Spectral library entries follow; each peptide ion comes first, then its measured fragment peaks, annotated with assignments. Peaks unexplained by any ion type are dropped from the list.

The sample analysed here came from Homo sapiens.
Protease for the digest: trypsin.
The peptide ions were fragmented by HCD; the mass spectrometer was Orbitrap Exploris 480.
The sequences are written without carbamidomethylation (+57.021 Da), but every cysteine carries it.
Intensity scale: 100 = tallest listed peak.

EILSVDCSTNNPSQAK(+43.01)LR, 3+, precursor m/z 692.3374
842.48 : 100 <y7+>,
215.14 : 57 <a2+>,
243.13 : 36 <b2+>,
421.74 : 34 <y7++>,
530.34 : 29 <y4+>,
658.40 : 27 <y5+>,
745.43 : 19 <y6+>,
459.30 : 14 <y3+>,
956.53 : 13 <y8+>,
288.20 : 12 <y2+>,
175.12 : 12 <y1+>,
187.11 : 12 <internal-SV>,
825.47 : 11 <y7-NH3+>,
1070.56 : 10 <y9+>,
425.24 : 10 <b4-H2O+>,
338.21 : 10 <b3-H2O+>,
225.12 : 9 <b2-H2O+>,
478.76 : 8 <y8++>,
201.12 : 8 <internal-LS>,
215.10 : 8 <internal-VD>,
817.37 : 8 <b7+>,
649.33 : 7 <y17+++>,
413.23 : 6 <y7-NH3++>
Probability correct: 90%

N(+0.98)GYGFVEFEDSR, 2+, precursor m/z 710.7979
881.40 : 100 <y7+>,
136.08 : 91 <imm(Y)>,
782.33 : 88 <y6+>,
1085.49 : 85 <y9+>,
653.29 : 51 <y5+>,
1028.46 : 47 <y8+>,
120.08 : 37 <imm(F)>,
262.15 : 34 <y2+>,
512.21 : 24 <a5+>,
540.21 : 14 <b5+>,
506.22 : 14 <y4+>,
365.14 : 12 <a4+>,
393.14 : 12 <b4+>,
308.12 : 11 <a3+>,
377.18 : 9 <y3+>,
175.12 : 8 <y1+>,
336.12 : 8 <b3+>,
764.32 : 7 <y6-H2O+>
Probability correct: 98%

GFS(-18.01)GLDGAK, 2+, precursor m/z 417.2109
120.08 : 100 <imm(F)>,
275.17 : 20 <y3+>,
390.20 : 18 <y4+>,
147.11 : 18 <y1+>,
129.10 : 15 <y1-H2O+>,
315.17 : 14 <y7++>,
388.70 : 12 <y8++>,
560.30 : 11 <y6+>,
130.09 : 10 <y1-NH3+>,
177.10 : 10 <a2+>,
503.28 : 9 <y5+>,
240.13 : 6 <internal-S(-18.01)GL>,
205.10 : 6 <b2+>,
629.33 : 4 <y7+>,
331.14 : 4 <b4+>,
218.15 : 3 <y2+>,
559.25 : 3 <b6+>,
303.14 : 2 <a4+>,
274.12 : 2 <b3+>
Probability correct: 90%

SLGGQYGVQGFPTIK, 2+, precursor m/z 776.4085
458.30 : 100 <y4+>,
946.53 : 100 <y9+>,
1109.60 : 83 <y10+>,
136.08 : 71 <imm(Y)>,
173.13 : 65 <a2+>,
790.45 : 48 <y7+>,
662.39 : 43 <y6+>,
1351.70 : 42 <y13+>,
157.10 : 33 <internal-GV>,
129.10 : 32 <y1-H2O+>,
201.12 : 32 <b2+>,
243.11 : 29 <internal-GGQ>,
147.11 : 21 <y1+>,
889.51 : 19 <y8+>,
773.42 : 18 <y7-NH3+>,
767.40 : 14 <precursor-H2O++>,
443.22 : 11 <b5+>,
588.27 : 11 <b6-H2O+>,
258.14 : 11 <b3+>,
605.36 : 10 <y5+>,
440.28 : 9 <y4-H2O+>,
356.19 : 9 <internal-LGGQ>,
589.26 : 8 <b6-NH3+>,
426.20 : 8 <b5-NH3+>,
1237.65 : 8 <y11+>,
186.09 : 8 <internal-GQ>,
130.09 : 8 <y1-NH3+>,
1076.52 : 8 <b11-H2O+>
Probability correct: 99%